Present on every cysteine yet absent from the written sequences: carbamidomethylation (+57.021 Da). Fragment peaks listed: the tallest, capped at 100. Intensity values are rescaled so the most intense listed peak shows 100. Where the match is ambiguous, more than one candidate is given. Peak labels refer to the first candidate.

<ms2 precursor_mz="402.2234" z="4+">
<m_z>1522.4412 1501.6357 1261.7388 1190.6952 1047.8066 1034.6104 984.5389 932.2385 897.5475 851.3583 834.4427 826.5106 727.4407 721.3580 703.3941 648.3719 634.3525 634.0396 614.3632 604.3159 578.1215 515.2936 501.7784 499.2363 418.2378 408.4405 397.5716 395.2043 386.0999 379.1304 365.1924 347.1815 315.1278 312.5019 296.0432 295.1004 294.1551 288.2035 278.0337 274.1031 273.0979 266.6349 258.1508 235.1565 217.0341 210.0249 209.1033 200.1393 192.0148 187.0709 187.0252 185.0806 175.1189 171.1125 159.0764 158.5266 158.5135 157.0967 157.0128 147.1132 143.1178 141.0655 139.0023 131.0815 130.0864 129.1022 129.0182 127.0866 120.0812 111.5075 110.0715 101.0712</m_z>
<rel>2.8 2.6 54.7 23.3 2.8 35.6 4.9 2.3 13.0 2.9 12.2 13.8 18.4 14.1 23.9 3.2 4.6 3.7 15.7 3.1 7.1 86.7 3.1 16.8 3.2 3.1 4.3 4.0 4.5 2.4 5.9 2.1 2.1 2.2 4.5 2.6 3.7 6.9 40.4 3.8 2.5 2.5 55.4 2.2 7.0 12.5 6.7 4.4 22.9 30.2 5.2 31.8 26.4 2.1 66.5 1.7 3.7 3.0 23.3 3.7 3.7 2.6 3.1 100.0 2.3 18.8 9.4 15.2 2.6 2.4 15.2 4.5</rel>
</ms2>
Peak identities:
175.1189: y(1) +R
418.2378: y(3) +KD
515.2936: y(4) +P
258.1508: y(4)++
614.3632: y(5) +V
727.4407: y(6) +I
826.5106: y(7) +V
897.5475: y(8) +A
1034.6104: y(9) +H
1190.6952: y(11) +GV
397.5716: y(11)+++
1261.7388: y(12) +A
159.0764: b(2) +SA
274.1031: b(3) +D
141.0655: b(2)-H2O
131.0815: a(2)
129.1022: int(GV-CO)
143.1178: int(AV-CO)
157.0967: int(GV)
171.1125: int(AV)
187.0709: int(AD)
209.1033: int(HA)
294.1551: int(GVH)
315.1278: int(DAAG)
365.1924: int(AGVH)
110.0715: imm(H)
Leading candidate: SADAAGVHAVIVPKDR
Estimated confidence: 99%
Calculated mass: 1604.8635 Da
Precursor error: +0.6 ppm
Source protein: 23S rRNA (guanosine-2'-O-)-methyltransferase RlmB (rlmB, P63179)
Location: 115-130
Observed mass: 1604.864 Da

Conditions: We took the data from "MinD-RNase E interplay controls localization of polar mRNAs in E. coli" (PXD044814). The sample is from Escherichia coli. The sample: strain: chi1488 (minicell-producing); material: minicells (cell poles); extract: anti-GFP pull-down of MS2-GFP-bound RNA, on-bead tryptic digest. Digestion protease: trypsin. Which instrument? Q Exactive Plus. Where isotope peaks gave a fragment's charge, it was converted to its singly charged m/z.